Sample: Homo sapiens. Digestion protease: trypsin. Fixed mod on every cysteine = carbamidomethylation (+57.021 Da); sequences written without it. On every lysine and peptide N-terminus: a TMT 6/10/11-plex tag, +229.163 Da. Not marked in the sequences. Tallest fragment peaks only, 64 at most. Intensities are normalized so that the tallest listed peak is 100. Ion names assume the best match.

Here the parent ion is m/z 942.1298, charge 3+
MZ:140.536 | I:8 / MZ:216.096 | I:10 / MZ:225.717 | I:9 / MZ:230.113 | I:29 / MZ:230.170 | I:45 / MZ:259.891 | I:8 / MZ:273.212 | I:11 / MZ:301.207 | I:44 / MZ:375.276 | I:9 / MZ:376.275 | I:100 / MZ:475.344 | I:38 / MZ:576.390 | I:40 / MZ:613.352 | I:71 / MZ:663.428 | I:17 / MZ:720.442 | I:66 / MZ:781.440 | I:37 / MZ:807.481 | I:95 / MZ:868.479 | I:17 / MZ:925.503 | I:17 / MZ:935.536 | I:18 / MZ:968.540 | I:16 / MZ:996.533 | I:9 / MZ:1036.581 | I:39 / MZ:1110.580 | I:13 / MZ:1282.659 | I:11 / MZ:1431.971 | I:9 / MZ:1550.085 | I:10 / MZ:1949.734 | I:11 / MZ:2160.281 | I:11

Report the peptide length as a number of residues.
It contains 25 residues.

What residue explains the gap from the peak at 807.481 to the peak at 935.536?
Peak-to-peak difference 128.055; matches glutamine (Q), residue mass 128.059.

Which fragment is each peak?
376.275 y1; 475.344 y2; 576.390 y3; 663.428 y4; 720.442 y5; 807.481 y6; 935.536 y7; 1036.581 y8; 301.207 b1; 613.352 b4; 781.440 b6; 868.479 b7; 925.503 b8; 996.533 b9; 1110.580 b10; 273.212 a1; 968.540 a9; 216.096 int NT; 230.113 int QT; 230.170 whole tag

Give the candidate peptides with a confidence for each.
APNTPASGANGDGSM[Oxidation]SQTQSGSTVK - 99%

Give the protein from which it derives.
Protease 1 (P15636, Achromobacter lyticus), residues 287 to 311.

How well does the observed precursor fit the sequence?
By calculation the m/z is 942.1310, which means an error of -1.2 ppm.

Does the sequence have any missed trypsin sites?
Zero.